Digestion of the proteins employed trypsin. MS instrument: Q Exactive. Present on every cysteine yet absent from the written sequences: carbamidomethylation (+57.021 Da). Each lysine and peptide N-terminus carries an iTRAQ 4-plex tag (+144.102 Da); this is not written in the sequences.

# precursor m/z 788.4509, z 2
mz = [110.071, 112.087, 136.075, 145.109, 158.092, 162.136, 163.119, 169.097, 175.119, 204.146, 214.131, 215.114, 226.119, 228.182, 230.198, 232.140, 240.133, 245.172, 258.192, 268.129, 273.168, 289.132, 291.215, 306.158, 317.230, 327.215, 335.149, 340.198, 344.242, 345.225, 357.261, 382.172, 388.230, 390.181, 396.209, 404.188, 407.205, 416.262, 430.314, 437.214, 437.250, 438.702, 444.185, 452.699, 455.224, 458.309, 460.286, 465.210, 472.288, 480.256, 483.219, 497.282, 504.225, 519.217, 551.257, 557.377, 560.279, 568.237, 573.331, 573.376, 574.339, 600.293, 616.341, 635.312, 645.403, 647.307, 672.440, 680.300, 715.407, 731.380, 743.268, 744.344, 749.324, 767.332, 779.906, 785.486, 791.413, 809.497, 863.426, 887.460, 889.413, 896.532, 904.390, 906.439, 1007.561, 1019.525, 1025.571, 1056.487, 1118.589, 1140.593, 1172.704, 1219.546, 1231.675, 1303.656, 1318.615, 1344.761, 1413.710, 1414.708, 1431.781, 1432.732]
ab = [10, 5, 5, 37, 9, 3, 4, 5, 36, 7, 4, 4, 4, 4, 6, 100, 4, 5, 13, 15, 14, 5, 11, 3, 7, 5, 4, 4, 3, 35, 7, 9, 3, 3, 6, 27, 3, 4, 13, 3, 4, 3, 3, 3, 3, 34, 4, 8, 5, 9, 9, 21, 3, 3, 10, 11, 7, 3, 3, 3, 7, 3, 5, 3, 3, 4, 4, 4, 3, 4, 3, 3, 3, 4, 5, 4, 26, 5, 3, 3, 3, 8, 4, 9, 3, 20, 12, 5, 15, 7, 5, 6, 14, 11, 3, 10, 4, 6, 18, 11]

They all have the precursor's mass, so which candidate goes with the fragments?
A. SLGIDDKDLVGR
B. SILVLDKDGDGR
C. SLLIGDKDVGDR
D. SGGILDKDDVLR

B fits best.

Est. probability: 99%
What each peak is: 232.140 (b1) | 145.109 (tag ion) | 175.119 (y1) | 345.225 (b2) | 458.309 (b3) | 404.188 (y4) | 791.413 (y6) | 1019.525 (y8) | 1118.589 (y9) | 1231.675 (y10) | 430.314 (a3) | 557.377 (b4) | 1344.761 (b10) | 158.092 (y1-NH3) | 906.439 (y7) | 317.230 (a2) | 560.279 (internal DKDG) | 204.146 (a1) | 396.209 (y6(2+)) | 616.341 (y10(2+)) | 112.087 (imm R-NH3) | 1172.704 (b8) | 327.215 (b2-H2O) | 785.486 (b6) | 215.114 (y2-NH3) | 214.131 (y2-H2O) | 519.217 (y5) | 388.230 (internal DK) | 889.413 (y7-NH3)